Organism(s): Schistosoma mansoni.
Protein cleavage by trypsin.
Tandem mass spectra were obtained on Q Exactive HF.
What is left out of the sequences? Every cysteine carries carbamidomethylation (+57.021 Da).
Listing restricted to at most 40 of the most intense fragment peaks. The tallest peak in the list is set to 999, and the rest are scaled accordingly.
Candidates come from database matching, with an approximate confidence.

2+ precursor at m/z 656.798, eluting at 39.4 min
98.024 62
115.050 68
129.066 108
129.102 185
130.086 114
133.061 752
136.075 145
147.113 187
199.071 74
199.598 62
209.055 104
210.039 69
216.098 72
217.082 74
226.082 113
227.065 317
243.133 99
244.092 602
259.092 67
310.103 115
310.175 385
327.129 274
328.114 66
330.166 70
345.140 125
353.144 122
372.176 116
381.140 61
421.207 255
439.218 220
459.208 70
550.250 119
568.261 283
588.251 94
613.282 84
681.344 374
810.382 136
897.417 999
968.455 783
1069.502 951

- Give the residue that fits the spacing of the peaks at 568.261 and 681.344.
  The gap is 113.083, which matches leucine or isoleucine (L/I), residue mass 113.084.

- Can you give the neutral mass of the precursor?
  Mass (neutral) 1311.581 Da, computed as (m/z − 1.00728) × 2.

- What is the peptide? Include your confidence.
  * DQTASELEEYK (prob. 0.99)

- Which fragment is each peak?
  129.102: y1-18, 130.086: y1-17, 136.075: imm(Y), 147.113: y1, 199.071: internal SE-18, 216.098: a2, 217.082: internal SE, 226.082: b2-18, 227.065: b2-17, 243.133: internal EL, 244.092: b2, 259.092: internal EE, 310.175: y2, 327.129: b3-18, 328.114: b3-17, 330.166: internal SEL, 345.140: b3, 372.176: internal ELE, 421.207: y3-18, 439.218: y3, 459.208: internal SELE, 550.250: y4-18, 568.261: y4, 681.344: y5, 810.382: y6, 897.417: y7, 968.455: y8, 1069.502: y9

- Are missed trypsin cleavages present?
  It has none.

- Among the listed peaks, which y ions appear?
  y1, y2, y3, y4, y5, y6, y7, y8 and y9.

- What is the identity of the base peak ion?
  m/z 897.417 is identified as y7, representing the last 7 residues (SELEEYK), charge 1+.